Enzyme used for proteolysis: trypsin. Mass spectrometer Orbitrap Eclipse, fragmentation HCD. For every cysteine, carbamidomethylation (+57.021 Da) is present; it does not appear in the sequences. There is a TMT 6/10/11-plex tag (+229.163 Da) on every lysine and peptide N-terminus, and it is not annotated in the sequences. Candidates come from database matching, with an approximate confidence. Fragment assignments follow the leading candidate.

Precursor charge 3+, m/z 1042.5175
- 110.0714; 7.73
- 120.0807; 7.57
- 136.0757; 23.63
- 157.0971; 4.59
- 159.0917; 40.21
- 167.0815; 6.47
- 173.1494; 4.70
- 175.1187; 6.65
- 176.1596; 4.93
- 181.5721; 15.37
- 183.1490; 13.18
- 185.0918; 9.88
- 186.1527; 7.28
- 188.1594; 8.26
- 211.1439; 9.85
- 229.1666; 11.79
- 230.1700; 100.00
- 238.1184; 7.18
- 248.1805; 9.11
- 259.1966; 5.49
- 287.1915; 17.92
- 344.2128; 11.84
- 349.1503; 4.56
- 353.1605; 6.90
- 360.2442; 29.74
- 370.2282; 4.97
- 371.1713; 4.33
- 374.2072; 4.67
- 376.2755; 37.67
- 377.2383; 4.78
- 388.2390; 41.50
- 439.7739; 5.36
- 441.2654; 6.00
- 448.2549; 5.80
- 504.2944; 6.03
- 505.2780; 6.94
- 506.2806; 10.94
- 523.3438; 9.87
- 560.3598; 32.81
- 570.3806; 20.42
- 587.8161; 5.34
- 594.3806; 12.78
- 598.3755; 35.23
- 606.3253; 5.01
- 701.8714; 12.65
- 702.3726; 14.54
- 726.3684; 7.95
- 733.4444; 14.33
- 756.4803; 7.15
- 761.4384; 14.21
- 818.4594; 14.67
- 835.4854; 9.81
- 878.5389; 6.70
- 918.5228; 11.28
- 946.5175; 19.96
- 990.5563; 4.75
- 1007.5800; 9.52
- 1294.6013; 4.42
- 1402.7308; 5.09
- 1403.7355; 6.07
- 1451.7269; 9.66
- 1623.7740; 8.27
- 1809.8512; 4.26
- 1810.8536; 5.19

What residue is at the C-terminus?
The residue is lysine (K).

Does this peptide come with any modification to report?
None.

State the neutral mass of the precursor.
3124.531 Da, which is the difference m/z − 1.00728 multiplied by 3.

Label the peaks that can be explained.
{"y1": 376.2755, "y2": 523.3438, "y3": 594.3806, "y5": 878.5389, "y5++": 439.7739, "y6": 1007.5800, "y6++": 504.2944, "y10": 1451.7269, "y10++": 726.3684, "y12": 1623.7740, "y13": 1809.8512, "b1": 287.1915, "b2": 388.2390, "b4": 598.3755, "b5": 761.4384, "b6": 818.4594, "b7": 946.5175, "y6-NH3": 990.5563, "b2-H2O": 370.2282, "a1": 259.1966, "a2": 360.2442, "a4": 570.3806, "a5": 733.4444, "a7": 918.5228, "internal PS-CO": 157.0971, "internal PS-H2O": 167.0815, "internal PL-CO": 183.1490, "internal PS": 185.0918, "internal PL": 211.1439, "internal YGQ": 349.1503, "internal PSW-H2O": 353.1605, "internal PSW": 371.1713, "internal PLY": 374.2072, "imm. F": 120.0807, "imm. Y": 136.0757, "imm. W": 159.0917, "cleaved tag": 230.1700, "y13 isotope": 1810.8536}

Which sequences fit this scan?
{"GTPLYGQPSWWGDAEEDEQRAFK": 0.99}

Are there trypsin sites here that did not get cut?
Yes; the enzyme missed 1, after R20.

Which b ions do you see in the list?
b1, b2, b4, b5, b6 and b7.

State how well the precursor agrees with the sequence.
The theoretical value, m/z 1042.5171, yields a relative error of +0.3 ppm.